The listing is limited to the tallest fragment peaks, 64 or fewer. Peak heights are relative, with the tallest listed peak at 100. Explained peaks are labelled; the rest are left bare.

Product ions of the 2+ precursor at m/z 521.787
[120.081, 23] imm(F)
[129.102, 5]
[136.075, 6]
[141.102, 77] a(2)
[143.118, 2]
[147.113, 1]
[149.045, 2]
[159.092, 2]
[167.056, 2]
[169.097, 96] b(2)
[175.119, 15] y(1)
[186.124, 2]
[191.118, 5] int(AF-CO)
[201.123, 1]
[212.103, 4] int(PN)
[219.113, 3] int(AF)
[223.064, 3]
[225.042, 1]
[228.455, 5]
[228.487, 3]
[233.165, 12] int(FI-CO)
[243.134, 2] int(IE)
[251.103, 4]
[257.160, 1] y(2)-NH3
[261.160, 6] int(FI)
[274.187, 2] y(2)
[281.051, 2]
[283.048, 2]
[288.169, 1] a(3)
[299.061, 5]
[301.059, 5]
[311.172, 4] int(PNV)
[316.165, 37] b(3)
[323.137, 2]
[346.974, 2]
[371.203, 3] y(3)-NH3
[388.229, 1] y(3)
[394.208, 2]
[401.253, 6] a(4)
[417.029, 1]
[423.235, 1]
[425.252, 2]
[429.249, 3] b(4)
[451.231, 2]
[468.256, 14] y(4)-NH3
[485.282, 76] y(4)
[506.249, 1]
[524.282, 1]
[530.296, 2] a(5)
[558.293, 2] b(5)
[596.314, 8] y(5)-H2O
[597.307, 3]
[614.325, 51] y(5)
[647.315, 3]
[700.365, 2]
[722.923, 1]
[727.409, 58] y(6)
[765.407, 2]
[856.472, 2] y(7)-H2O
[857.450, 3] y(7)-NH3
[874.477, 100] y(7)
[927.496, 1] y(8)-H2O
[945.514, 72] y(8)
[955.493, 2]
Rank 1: PAFIEPNVR
Confidence: 0.99
Molecular formula: C48H75N13O13; Matched intensity: 90%; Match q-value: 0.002; From protein: Sideroflexin-4 (SFXN4, Q6P4A7); Protein positions: 22-30; Cleavage: one end was not made by the enzyme; Residues the ladder does not order: none

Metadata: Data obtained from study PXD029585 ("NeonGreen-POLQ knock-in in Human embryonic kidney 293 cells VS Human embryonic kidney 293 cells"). Source organism: Homo sapiens. Enzyme used for proteolysis: trypsin. The peptide ions were fragmented by HCD; the mass spectrometer was Orbitrap Exploris 480.